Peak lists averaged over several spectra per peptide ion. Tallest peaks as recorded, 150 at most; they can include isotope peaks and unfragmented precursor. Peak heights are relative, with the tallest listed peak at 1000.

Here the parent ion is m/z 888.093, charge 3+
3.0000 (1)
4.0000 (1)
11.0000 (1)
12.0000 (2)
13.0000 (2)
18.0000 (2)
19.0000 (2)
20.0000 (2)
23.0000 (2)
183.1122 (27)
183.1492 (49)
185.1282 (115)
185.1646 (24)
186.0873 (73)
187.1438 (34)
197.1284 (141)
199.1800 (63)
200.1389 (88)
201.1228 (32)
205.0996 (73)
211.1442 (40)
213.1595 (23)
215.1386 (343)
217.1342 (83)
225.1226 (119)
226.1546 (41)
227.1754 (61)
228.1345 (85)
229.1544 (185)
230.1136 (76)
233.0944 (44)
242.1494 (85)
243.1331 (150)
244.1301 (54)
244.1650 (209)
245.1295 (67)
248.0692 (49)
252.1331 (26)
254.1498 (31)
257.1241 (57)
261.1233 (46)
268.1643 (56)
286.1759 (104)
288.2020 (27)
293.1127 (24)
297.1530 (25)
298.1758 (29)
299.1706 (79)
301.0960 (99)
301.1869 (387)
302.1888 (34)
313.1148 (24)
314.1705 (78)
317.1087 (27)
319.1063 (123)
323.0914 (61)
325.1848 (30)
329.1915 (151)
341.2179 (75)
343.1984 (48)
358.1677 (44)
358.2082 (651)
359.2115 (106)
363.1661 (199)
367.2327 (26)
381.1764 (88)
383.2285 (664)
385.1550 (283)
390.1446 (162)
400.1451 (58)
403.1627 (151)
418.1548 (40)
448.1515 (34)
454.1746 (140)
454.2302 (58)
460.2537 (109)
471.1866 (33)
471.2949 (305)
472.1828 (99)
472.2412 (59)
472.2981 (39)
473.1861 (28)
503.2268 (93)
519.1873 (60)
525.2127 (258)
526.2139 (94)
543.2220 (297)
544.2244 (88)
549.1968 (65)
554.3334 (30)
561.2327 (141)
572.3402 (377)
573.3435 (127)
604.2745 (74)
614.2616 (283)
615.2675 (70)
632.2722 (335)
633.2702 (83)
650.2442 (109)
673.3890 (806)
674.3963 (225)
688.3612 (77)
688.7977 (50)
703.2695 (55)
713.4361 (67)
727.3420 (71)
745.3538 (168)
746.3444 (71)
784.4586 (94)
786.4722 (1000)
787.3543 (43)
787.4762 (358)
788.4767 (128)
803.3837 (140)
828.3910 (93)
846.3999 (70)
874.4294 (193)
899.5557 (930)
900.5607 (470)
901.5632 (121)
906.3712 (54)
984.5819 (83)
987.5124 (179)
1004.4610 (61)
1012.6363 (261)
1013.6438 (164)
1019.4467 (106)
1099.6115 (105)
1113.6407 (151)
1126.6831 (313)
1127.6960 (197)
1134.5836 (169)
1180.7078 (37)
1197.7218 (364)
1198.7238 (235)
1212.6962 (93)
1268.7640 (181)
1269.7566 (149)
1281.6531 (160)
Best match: ERGASGGGGRFGYEFFLADLDGEVR (90%)
Mods: none
Backbone bonds with an ion: 7 of 24
Protein: Metalloprotease TldD (tldD, P0AGG8)
Protein's organism: Escherichia coli
Order not shown by the fragments: E1-E14, L20-D21, G22-R25
Peak annotations:
874.4294  y8+
987.5124  y9+
1134.5836  y10+
1281.6531  y11+
803.3837  y7+
460.2537  y4+
688.3612  y6+

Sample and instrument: organism=Escherichia coli. Fragmentation | HCD.